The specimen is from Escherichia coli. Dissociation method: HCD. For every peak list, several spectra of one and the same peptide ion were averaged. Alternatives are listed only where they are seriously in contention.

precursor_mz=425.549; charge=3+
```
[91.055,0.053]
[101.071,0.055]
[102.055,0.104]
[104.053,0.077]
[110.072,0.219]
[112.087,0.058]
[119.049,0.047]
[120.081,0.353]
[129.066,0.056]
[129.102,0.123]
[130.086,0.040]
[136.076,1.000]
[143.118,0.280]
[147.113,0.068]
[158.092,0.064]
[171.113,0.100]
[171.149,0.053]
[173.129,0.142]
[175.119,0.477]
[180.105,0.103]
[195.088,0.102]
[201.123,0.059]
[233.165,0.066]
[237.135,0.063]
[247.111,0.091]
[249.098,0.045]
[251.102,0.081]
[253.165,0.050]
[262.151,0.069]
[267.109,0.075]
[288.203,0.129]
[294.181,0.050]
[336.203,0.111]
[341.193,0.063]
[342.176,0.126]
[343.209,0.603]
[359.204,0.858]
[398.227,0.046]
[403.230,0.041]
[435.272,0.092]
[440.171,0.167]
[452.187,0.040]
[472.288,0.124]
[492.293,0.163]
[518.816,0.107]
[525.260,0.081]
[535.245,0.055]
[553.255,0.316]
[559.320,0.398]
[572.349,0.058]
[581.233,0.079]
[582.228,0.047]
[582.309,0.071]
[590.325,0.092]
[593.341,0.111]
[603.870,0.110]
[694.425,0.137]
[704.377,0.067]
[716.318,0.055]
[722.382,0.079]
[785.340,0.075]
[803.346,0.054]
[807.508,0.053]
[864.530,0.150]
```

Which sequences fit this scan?
GHGGMLYSLPSR
Assignment confidence: 99%

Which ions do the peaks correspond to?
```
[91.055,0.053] unknown
[101.071,0.055] unknown
[102.055,0.104] unknown
[104.053,0.077] Imm-M
[110.072,0.219] Imm-H
[112.087,0.058] Imm-R-NH3
[119.049,0.047] unknown
[120.081,0.353] unknown
[129.066,0.056] unknown
[129.102,0.123] unknown
[130.086,0.040] unknown
[136.076,1.000] Imm-Y
[143.118,0.280] unknown
[147.113,0.068] unknown
[158.092,0.064] y1-NH3+
[171.113,0.100] unknown
[171.149,0.053] unknown
[173.129,0.142] int SL-CO
[175.119,0.477] y1+
[180.105,0.103] y3++
[195.088,0.102] b2+
[201.123,0.059] int SL
[233.165,0.066] unknown
[237.135,0.063] unknown
[247.111,0.091] unknown
[249.098,0.045] unknown
[251.102,0.081] int YS
[253.165,0.050] unknown
[262.151,0.069] y2+
[267.109,0.075] unknown
[288.203,0.129] unknown
[294.181,0.050] unknown
[336.203,0.111] unknown
[341.193,0.063] y3-H2O+
[342.176,0.126] y3-NH3+
[343.209,0.603] unknown
[359.204,0.858] y3+
[398.227,0.046] unknown
[403.230,0.041] unknown
[435.272,0.092] unknown
[440.171,0.167] b5+
[452.187,0.040] unknown
[472.288,0.124] y4+
[492.293,0.163] unknown
[518.816,0.107] unknown
[525.260,0.081] a6+
[535.245,0.055] b6-H2O+
[553.255,0.316] b6+
[559.320,0.398] y5+
[572.349,0.058] unknown
[581.233,0.079] unknown
[582.228,0.047] unknown
[582.309,0.071] unknown
[590.325,0.092] unknown
[593.341,0.111] unknown
[603.870,0.110] unknown
[694.425,0.137] unknown
[704.377,0.067] y6-H2O+
[716.318,0.055] b7+
[722.382,0.079] y6+
[785.340,0.075] b8-H2O+
[803.346,0.054] b8+
[807.508,0.053] unknown
[864.530,0.150] unknown
```

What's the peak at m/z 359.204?
The peak at m/z 359.204 is y3+: the last 3 residues (PSR), charge 1+.

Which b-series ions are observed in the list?
b2, b5, b6, b7 and b8.

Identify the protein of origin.
Dihydroxy-acid dehydratase (ilvD, P05791), residues 86 to 97.

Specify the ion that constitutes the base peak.
m/z 136.076 is labelled Imm-Y, which refers to the immonium ion of tyrosine.